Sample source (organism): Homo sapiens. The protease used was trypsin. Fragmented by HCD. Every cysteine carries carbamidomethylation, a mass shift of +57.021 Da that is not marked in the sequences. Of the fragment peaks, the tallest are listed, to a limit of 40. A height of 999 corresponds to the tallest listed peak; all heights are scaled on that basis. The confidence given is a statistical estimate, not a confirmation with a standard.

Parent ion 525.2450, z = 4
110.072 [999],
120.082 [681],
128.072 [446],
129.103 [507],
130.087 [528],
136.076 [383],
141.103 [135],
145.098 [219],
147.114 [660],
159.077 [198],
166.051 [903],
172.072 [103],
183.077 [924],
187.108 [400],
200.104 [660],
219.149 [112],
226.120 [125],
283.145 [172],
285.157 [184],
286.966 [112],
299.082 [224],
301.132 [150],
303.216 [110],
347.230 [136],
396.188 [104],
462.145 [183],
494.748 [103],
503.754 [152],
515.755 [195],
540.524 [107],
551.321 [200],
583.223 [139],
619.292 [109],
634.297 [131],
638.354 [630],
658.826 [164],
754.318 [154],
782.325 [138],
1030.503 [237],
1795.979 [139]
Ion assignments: 147.114 = y1, 347.230 = y3, 551.321 = y5, 638.354 = y6, 503.754 = y10 2+, 658.826 = y12 2+, 200.104 = b2, 782.325 = b7, 129.103 = y1-H2O, 130.087 = y1-NH3, 494.748 = y10-H2O 2+, 183.077 = b2-NH3, 301.132 = int(HY), 110.072 = imm H, 120.082 = imm F, 136.076 = imm Y
Best candidate: AQN[Deamidated]GLCHYFSGSHSGFSIK [high, 90%]
Mods: deamidation on N3
Molecular formula: C92H132N26O29S
Precursor mass error: +6.4 ppm
Observed mass: 2096.951 Da